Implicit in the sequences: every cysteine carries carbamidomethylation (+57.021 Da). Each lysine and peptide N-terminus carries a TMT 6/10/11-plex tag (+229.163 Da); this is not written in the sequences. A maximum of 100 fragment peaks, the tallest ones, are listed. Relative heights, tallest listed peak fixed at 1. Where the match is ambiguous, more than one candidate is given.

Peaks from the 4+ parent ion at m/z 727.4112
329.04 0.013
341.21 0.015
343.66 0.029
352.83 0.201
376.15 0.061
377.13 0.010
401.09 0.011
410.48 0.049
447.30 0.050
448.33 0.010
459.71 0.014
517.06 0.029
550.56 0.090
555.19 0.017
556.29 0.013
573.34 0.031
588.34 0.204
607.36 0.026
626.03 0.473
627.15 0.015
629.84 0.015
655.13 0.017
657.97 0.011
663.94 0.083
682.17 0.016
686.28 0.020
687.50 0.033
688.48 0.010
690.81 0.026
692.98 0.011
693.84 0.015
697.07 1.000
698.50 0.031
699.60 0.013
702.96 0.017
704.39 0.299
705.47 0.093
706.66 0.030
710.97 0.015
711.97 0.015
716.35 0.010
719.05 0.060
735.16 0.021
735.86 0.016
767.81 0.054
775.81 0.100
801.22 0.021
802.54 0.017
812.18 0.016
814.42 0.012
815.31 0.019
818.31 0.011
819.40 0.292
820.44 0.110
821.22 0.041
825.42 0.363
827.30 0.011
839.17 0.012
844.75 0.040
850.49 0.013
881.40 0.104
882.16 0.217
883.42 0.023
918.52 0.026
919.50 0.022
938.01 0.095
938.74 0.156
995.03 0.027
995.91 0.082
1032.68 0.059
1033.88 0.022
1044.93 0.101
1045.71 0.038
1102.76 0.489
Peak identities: y1+ +K (376.15); y2+ +A (447.30); y3+ +C (607.36); y4+ +P (704.39); y4++ (352.83); y5+ +D (819.40); y6+ +V (918.52); y8++ +IN (573.34); b9++ (626.03); b11++ +EG (719.05); b12++ +L (775.81); b13++ +V (825.42); b14++ +L (881.40); b15++ +I (938.01); b16++ +N (995.03); b17++ +V (1044.93); y4-H2O+ (686.28); y4+ 13C (705.47); y5+ 13C (820.44)
Leading candidate: FALNHPELVEGLVLINVDPCAK
Certainty: 99%
Molecular formula: C127[13C]8H218N30[15N]2O36S
Mass error: +0.5 ppm
Cleavages seen: 12 of 21
Protein: Protein NDRG3 (NDRG3, Q9UGV2)
Location: 147-168
Measured neutral mass: 2905.616 Da
Order not fixed by the main ion series: F1-V9, E10-G11

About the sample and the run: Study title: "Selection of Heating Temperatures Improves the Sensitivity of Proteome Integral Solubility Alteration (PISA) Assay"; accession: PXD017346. The sample derives from Homo sapiens. Lysates reduced (TCEP), alkylated (iodoacetamide), SP3 on-bead Lys-C/trypsin digestion, TMT labelling, pooling, high-pH reversed-phase fractionation into 24 fractions; LC-MS/MS with FAIMS on Orbitrap Fusion. Sample conditions: material: cell line lysate. Enzyme used for proteolysis: trypsin. Instrument: Orbitrap Fusion, CID. MS2 resolution: low (0.5 m/z tolerance).